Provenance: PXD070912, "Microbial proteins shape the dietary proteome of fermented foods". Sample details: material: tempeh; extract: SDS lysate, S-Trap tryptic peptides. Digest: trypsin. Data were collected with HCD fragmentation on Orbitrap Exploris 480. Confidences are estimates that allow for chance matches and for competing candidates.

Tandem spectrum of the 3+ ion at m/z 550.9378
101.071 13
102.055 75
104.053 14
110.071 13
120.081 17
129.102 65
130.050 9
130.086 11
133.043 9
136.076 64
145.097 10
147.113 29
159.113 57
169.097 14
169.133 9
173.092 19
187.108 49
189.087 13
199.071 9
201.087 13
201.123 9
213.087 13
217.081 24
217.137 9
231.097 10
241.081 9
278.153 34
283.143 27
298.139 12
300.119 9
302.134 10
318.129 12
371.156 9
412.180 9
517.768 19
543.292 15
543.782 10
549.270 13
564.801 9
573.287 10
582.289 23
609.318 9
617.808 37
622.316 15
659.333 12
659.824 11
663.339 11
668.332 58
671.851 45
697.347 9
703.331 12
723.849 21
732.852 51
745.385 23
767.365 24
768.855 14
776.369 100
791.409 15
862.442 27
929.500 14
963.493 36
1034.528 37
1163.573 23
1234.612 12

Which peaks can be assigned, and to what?
102.055 = Imm-E | 104.053 = Imm-M | 129.102 = y1-H2O+ | 130.086 = y1-NH3+ | 145.097 = internal TA-CO | 147.113 = y1+ | 159.113 = a2+ | 169.097 = b2-H2O+ | 173.092 = internal TA | 187.108 = b2+ | 189.087 = internal SE-CO | 199.071 = internal SE-H2O | 201.087 = internal AE | 213.087 = internal ET-H2O | 217.081 = internal SE | 231.097 = internal ET | 278.153 = y2+ | 298.139 = b3-H2O+ | 300.119 = internal SET-H2O | 302.134 = internal ETA | 318.129 = internal SET | 517.768 = y10++ | 549.270 = y5+ | 573.287 = y11-H2O++ | 582.289 = y11++ | 617.808 = y12++ | 659.333 = y13-H2O++ | 659.824 = y13-NH3++ | 668.332 = y13++ | 723.849 = y14-H2O++ | 732.852 = y14++ | 767.365 = y15-H2O++ | 776.369 = y15++ | 791.409 = y7+ | 862.442 = y8+ | 963.493 = y9+ | 1034.528 = y10+ | 1163.573 = y11+ | 1234.612 = y12+

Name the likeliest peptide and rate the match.
  VSETAEATANKAAEMK (near certain, 99%)

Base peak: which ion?
That peak, m/z 776.369, is y15++: the last 15 residues (SETAEATANKAAEMK), charge 2+.